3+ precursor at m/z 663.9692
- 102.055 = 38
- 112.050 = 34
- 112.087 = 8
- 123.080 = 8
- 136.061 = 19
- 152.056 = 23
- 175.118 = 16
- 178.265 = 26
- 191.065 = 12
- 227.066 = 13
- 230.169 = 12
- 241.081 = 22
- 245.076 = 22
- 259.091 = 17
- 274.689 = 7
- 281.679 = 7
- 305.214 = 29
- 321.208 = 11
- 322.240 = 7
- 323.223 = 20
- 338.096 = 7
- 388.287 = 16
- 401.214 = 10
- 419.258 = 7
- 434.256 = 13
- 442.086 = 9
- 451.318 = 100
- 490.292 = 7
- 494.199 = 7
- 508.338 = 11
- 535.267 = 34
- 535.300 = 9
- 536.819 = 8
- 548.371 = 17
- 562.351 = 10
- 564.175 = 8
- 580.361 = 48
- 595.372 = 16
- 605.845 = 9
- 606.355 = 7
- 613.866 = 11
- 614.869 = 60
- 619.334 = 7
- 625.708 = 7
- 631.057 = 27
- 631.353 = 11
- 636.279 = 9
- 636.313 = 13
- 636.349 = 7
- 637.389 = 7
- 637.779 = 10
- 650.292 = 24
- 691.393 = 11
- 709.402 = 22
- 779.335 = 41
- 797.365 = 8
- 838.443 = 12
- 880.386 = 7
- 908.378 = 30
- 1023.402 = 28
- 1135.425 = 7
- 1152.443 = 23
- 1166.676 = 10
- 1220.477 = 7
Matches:
* (tmtpro)-DDDEEDEEEEK(tmtpro) (99%)
Elemental formula: C68[13C]14H126N14[15N]4O38
Precursor error: +1.3 ppm
Cleavages seen: 9 of 10
Neutral mass: 1988.886 Da
Specificity: one end was not made by the enzyme
Order not fixed by the main ion series: D1-D2
Ions assigned:
* 102.06 = Imm-E
* 281.68 = y2-H2O++
* 305.21 = cleaved tag
* 451.32 = y1
* 535.27 = b2
* 562.35 = y2-H2O
* 580.36 = y2
* 650.29 = b3
* 691.39 = y3-H2O
* 709.40 = y3
* 779.34 = b4
* 838.44 = y4
* 880.39 = a5
* 908.38 = b5
* 1023.40 = b6
* 1152.44 = b7

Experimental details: Peptides were produced with trypsin as the protease. The data were collected using HCD fragmentation.